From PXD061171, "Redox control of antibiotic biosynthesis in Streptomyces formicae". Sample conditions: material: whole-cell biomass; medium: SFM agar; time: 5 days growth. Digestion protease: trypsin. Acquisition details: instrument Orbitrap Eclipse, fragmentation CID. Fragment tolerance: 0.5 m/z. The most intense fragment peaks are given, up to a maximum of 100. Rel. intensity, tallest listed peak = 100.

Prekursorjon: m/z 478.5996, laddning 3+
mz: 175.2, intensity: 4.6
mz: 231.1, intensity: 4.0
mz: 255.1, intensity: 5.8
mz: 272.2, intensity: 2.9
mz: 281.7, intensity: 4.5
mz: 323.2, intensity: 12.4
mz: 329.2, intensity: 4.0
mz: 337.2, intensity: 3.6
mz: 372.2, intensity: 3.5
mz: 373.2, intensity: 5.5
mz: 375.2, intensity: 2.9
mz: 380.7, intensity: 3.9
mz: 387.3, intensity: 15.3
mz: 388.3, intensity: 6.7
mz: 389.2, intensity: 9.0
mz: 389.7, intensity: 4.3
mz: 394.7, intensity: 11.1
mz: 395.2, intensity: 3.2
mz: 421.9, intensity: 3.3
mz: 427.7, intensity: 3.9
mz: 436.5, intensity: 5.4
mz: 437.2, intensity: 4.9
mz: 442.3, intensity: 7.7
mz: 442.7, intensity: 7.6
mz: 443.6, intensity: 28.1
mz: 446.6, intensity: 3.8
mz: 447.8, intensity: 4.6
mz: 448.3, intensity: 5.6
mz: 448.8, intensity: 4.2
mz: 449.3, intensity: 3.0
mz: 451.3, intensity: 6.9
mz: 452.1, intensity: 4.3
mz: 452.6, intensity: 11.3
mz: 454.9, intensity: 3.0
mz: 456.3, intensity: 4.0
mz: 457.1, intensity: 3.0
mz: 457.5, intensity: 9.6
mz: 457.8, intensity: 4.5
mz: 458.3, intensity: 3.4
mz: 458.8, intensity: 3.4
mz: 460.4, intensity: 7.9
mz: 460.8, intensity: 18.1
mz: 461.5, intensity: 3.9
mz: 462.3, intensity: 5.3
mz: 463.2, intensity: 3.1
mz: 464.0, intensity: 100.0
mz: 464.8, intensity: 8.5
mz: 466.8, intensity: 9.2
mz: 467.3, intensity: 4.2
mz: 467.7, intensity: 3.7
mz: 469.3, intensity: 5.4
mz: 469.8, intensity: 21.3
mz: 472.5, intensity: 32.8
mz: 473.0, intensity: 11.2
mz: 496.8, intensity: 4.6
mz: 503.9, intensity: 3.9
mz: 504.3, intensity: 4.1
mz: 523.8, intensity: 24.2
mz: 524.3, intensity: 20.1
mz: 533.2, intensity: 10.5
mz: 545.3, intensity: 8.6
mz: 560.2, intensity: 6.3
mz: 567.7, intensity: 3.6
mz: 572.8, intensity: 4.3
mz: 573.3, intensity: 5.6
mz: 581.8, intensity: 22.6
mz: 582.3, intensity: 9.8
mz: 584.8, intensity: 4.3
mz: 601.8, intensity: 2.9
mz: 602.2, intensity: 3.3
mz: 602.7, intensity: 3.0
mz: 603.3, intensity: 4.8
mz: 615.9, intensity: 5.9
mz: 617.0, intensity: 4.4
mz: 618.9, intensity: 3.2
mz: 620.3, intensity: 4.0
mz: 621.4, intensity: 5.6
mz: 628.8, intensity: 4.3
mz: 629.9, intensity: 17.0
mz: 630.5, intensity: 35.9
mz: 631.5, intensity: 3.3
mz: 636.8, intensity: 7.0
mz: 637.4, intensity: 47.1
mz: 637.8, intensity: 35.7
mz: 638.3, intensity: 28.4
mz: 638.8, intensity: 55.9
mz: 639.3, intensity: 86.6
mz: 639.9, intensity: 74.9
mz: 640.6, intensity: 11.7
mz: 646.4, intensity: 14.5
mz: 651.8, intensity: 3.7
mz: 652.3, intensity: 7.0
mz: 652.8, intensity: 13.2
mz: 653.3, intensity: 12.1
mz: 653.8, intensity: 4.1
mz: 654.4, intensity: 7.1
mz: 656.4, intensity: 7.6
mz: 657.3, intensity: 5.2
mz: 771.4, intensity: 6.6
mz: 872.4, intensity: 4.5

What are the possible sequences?
[TMTpro]-RTPEIC[Carbamidomethyl]TPR
Chance of being right: 99%

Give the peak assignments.
m/z 630.5: b8(2+)
m/z 472.5: p-H2O(3+)
m/z 581.8: b7(2+)
m/z 646.4: y5
m/z 394.7: b4(2+)
m/z 533.2: y4
m/z 545.3: b2-NH3
m/z 373.2: y3
m/z 175.2: y1
m/z 872.4: y7
m/z 272.2: y2

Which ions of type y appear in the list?
y1, y2, y3, y4, y5 and y7.

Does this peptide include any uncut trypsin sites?
n = 1; after R1.